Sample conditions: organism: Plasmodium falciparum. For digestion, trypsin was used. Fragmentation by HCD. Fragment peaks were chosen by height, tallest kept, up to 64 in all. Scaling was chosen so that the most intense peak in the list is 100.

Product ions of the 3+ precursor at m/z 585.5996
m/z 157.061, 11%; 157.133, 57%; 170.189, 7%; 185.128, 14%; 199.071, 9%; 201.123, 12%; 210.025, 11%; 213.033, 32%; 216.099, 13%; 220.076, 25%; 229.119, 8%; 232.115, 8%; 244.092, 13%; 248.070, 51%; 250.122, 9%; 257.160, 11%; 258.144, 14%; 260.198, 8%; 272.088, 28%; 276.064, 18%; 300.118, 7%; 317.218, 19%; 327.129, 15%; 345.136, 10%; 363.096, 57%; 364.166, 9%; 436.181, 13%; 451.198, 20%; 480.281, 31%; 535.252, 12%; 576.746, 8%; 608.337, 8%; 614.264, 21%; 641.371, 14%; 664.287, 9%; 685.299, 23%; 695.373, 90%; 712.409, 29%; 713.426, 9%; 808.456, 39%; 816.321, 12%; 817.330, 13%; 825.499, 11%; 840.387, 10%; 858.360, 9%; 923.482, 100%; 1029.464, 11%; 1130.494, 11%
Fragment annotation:
157.133,a(2)
685.299,y(6)
614.264,y(5)
451.198,y(4)
185.128,b(2)
1130.494,y(10)
1029.464,y(9)
840.387,b(8)
250.122,y(2)
364.166,y(3)
Hits:
#1 ALDTSHTNVMAYSNCK | 99%
Molecular formula: C72H115N21O26S2
Calculated mass: 1753.7764 Da
Measured neutral mass: 1753.777 Da
Order not fixed by the main ion series: A1-L2, D3-H6, V9-M10, C15-K16